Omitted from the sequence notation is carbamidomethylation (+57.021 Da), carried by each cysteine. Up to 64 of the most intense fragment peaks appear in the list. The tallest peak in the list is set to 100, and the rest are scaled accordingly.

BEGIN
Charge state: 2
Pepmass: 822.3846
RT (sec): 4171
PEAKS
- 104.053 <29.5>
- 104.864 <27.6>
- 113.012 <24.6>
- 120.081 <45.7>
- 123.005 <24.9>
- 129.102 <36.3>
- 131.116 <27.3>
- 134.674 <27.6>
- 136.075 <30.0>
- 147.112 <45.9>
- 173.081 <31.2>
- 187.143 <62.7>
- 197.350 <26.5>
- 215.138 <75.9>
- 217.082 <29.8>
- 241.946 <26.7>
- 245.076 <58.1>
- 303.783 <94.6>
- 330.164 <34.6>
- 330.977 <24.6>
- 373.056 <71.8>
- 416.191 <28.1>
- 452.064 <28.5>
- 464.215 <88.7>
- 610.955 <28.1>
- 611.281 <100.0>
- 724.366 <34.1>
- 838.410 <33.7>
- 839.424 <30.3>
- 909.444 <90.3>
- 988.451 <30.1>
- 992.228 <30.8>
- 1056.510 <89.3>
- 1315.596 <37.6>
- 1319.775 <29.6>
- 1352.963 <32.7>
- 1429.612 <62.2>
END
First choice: LTDEEFANIFGMEK
Conf.: 0.99
Mods: none
Formula: C73H110N16O25S
Calculated monoisotopic mass: 1642.7549 Da
Precursor error: -0.1 ppm
Matched intensity: 56%
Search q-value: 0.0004
Precursor neutral mass: 1642.755 Da
Order not fixed by the main ion series: L1-T2, G11-E13
Annotation: 611.28 y5, 909.44 y8, 1056.51 y9, 464.22 y4, 215.14 b2, 187.14 a2, 1429.61 y12, 245.08 internal-DE, 147.11 y1, 120.08 immonium F, 129.10 y1-H2O, 330.16 b3, 724.37 y6, 838.41 y7, 217.08 internal-TD, 104.05 immonium M

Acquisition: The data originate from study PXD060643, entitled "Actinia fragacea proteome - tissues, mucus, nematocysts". In terms of species, the sample is from Actinia fragacea. Proteins were digested with trypsin. Instrument: Q Exactive HF, HCD.